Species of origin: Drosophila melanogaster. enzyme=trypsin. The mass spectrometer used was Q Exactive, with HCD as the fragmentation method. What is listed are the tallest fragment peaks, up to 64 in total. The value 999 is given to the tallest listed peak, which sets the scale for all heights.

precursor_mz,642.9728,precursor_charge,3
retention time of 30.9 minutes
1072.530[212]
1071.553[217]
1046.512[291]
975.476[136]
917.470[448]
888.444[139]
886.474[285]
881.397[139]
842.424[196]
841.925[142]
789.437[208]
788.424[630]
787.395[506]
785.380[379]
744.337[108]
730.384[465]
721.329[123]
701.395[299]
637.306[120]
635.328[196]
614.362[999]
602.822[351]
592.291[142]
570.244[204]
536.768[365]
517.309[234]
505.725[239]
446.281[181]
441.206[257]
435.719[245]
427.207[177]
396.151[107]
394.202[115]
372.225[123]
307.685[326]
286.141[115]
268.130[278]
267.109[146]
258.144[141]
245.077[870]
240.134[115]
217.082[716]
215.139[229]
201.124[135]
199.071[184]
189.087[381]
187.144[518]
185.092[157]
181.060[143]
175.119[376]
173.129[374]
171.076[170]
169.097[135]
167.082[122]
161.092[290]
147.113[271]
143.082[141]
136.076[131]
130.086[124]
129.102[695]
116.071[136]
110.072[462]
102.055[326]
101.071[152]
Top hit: DEIKEEHEESSPATGIR
ID confidence: 99%
Next best: none
Modifications: none; Monoisotopic mass: 1925.8967 Da; Precursor error: -0.0 ppm; Cleavages seen: 11 of 16; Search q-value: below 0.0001; Source protein: BUD13 homolog (anon-WO0118547.376, Q9VC60); Protein positions: 94-110; Precursor neutral mass: 1925.897 Da; Residues the ladder does not order: D1-E2, A13-I16
Explained peaks:
614.362,y6+
245.077,b2+
217.082,a2+
788.424,y8+
110.072,imm. H
917.470,y9+
785.380,y14++
175.119,y1+
307.685,y6++
102.055,imm. E
701.395,y7+
1046.512,y10+
441.206,b7++
505.725,b8++
517.309,y5+
570.244,b9++
842.424,y15++ isotope
185.092,internal SP
267.109,internal EH
592.291,y11++
841.925,y15++
258.144,internal KE
881.397,b7+
169.097,internal PA
721.329,y13++
167.082,internal SP-H2O
240.134,internal KE-H2O
744.337,b6+
396.151,internal EEH